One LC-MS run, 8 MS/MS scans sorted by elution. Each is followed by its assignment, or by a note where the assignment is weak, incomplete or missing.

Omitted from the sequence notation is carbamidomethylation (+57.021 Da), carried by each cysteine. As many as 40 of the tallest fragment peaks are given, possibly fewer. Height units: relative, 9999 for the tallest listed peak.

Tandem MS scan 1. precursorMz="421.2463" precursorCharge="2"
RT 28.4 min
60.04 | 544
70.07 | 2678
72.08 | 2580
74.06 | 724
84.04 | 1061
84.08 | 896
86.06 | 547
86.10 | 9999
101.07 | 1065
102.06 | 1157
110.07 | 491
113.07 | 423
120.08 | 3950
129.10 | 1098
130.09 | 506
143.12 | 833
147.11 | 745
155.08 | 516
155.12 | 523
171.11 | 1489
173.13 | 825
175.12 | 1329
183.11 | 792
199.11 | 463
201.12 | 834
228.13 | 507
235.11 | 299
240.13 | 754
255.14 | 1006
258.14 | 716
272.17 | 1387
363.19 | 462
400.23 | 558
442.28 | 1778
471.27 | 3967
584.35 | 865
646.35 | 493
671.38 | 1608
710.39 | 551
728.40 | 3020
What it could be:
- LGSLAQPR, probability 99%
Protein's organism: Bos taurus
Fragment matches:
175.12	y1
272.17	y2
400.23	y3
471.27	y4
584.35	y5
671.38	y6
728.40	y7
171.11	b2
258.14	b3
255.14	y2-NH3
710.39	y7-H2O
240.13	b3-H2O
143.12	a2
173.13	internal SL-CO
183.11	internal SL-H2O
201.12	internal SL
60.04	immonium S
70.07	immonium P
84.04	immonium Q-NH3
86.10	immonium L/I
101.07	immonium Q

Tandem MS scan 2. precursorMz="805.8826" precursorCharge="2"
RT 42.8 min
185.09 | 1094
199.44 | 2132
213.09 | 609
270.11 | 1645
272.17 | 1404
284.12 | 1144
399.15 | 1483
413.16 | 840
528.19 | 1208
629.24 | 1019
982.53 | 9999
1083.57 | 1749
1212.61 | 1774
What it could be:
- DPGEETPGGEGTLVPR, probability 90%
Protein's organism: Bos taurus
Fragment matches:
272.17	y2
982.53	y10
1083.57	y11
1212.61	y12
213.09	b2
270.11	b3
399.15	b4
528.19	b5
629.24	b6
185.09	a2
284.12	internal PGE
413.16	internal PGEE

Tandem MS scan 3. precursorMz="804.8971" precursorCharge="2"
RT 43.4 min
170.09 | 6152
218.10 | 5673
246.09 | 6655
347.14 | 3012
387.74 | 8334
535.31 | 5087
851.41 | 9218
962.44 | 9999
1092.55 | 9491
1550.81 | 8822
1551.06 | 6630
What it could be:
- NMTGLLQSNDSTTVK, probability 90%
Protein's organism: Bos taurus
Fragment matches:
535.31	y5
851.41	y8
1092.55	y10
246.09	b2
347.14	b3
962.44	y9-NH3
218.10	a2

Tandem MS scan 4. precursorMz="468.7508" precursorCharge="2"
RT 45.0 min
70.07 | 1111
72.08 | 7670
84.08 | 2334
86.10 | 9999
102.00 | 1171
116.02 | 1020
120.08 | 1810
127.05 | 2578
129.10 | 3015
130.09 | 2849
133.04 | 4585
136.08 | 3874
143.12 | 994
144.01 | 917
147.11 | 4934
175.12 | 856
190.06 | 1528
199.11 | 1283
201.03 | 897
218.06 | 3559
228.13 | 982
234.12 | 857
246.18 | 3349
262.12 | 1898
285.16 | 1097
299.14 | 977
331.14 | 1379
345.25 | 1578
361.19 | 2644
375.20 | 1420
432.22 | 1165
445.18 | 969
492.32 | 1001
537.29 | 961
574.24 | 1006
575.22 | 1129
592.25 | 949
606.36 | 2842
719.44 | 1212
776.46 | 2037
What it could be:
- CGLAFIQK, probability 95%
Protein's organism: Bos taurus
Fragment matches:
147.11	y1
606.36	y5
719.44	y6
776.46	y7
218.06	b2
331.14	b3
129.10	y1-H2O
130.09	y1-NH3
133.04	a1
190.06	a2
84.08	immonium K-NH3
86.10	immonium L/I
120.08	immonium F

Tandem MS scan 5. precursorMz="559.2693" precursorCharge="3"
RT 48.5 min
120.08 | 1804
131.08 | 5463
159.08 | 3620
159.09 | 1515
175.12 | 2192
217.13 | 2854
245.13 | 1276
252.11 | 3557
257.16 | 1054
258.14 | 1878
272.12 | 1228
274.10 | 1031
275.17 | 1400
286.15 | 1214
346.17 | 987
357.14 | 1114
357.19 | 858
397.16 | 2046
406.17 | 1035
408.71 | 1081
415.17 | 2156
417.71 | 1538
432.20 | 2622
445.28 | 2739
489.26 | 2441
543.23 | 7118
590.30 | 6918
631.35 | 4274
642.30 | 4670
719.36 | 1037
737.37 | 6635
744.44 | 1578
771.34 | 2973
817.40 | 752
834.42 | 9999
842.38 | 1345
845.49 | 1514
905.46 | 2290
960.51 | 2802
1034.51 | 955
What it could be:
- HNYQVEAPFTWQR, probability 99%
Protein's organism: Bos taurus
Fragment matches:
175.12	y1
489.26	y3
590.30	y4
737.37	y5
834.42	y6
417.71	y6 2+
905.46	y7
1034.51	y8
252.11	b2
415.17	b3
543.23	b4
272.12	b4 2+
642.30	b5
771.34	b6
842.38	b7
286.15	y2-NH3
719.36	y5-H2O
817.40	y6-NH3
408.71	y6-H2O 2+
397.16	b3-H2O
217.13	internal PF-CO
245.13	internal PF
346.17	internal PFT
406.17	internal NYQ
120.08	immonium F
159.09	immonium W
Likely co-fragmented peptide: SADTLWGIQK (2+), giving b2 159.08, b3 274.10, y2 275.17, y4 445.28, y5 631.35, y6 744.44, y7 845.49, y8 960.51

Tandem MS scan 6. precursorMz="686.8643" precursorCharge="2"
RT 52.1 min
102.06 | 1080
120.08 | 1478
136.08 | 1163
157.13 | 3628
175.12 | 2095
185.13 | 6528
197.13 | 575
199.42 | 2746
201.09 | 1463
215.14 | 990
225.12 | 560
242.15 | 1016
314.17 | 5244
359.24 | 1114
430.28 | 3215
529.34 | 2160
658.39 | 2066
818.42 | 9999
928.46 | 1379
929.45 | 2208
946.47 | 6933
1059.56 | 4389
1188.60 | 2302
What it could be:
- LAELQCEVAALR, probability 99%
Protein's organism: Bos taurus
Fragment matches:
175.12	y1
359.24	y3
430.28	y4
529.34	y5
658.39	y6
818.42	y7
946.47	y8
1059.56	y9
1188.60	y10
185.13	b2
314.17	b3
928.46	y8-H2O
929.45	y8-NH3
157.13	a2
201.09	internal AE
242.15	internal LQ
102.06	immonium E

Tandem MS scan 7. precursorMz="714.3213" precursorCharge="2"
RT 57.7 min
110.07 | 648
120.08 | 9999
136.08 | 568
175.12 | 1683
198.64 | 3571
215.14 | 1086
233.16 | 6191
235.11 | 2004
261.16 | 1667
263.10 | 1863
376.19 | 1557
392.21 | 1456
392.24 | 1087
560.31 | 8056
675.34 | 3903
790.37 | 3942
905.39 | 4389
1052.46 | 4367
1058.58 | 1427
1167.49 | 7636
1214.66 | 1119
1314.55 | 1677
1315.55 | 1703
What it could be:
- IFDFDDDGTLNR, probability 99%
Protein's organism: Bos taurus
Fragment matches:
175.12	y1
560.31	y5
675.34	y6
790.37	y7
905.39	y8
1052.46	y9
1167.49	y10
1314.55	y11
261.16	b2
376.19	b3
233.16	a2
215.14	internal TL
235.11	internal FD-CO
263.10	internal FD
120.08	immonium F
1315.55	y11 isotope

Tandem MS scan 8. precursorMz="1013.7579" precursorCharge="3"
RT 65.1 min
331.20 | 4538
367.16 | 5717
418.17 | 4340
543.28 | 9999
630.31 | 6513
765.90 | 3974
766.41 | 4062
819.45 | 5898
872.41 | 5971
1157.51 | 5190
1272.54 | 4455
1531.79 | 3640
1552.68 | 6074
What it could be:
- [-17.0265]-QPGTSENENWDLNDALDGGGNGGGASPDSPK, probability 60%
- another sequence or form, probability 40%
Fragment matches:
331.20	y3
543.28	y5
630.31	y6
872.41	y10
1157.51	y14
1272.54	y15
367.16	b4

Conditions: Sample species: Bos taurus. Recorded for this sample: strain: TBL20 (BL20 infected with Theileria annulata Hissar); material: extracellular vesicles from culture supernatant; treatment: Theileria annulata infection; time: 12 hours conditioning; medium: RPMI with 20% EV-depleted fetal calf serum; extract: ultracentrifugation EV pellet, tryptic digest. Protein cleavage by trypsin. Acquired on Q Exactive.